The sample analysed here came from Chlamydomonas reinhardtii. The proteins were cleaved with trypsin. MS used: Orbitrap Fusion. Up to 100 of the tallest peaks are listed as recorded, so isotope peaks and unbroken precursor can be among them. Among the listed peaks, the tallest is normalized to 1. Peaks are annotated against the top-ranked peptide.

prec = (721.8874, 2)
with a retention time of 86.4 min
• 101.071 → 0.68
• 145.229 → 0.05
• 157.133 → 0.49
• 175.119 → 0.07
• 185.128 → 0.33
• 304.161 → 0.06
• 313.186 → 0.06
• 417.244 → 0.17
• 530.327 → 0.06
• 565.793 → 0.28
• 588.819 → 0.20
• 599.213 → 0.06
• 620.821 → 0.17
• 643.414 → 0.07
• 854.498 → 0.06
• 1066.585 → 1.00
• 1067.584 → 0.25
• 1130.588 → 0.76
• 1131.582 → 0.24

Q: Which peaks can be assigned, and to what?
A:
| m/z | ion |
|---|---|
| 1066.585 | y9-CH4SO+ |
| 1130.588 | y9+ |
| 101.071 | imm(Q) |
| 157.133 | a2+ |
| 185.128 | b2+ |
| 565.793 | y9++ |
| 1067.584 | y9-CH4SO+ isotope |
| 1131.582 | y9+ isotope |
| 620.821 | y10-H2O++ |
| 417.244 | y3+ |
| 175.119 | y1+ |
| 643.414 | y5+ |
| 313.186 | b3+ |
| 304.161 | y2+ |
| 530.327 | y4+ |

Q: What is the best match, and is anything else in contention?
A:
#1 ALQPDQM[+15.9949]LLLER | 0.99

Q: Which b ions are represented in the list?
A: b2 and b3.

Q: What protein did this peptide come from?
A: HIRAN domain-containing protein (CHLRE_03g184100v5, A0A2K3DXX7), residues 34 to 45.

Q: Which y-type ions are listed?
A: y1, y2, y3, y4, y5 and y9.

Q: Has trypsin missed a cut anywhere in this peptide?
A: No missed sites.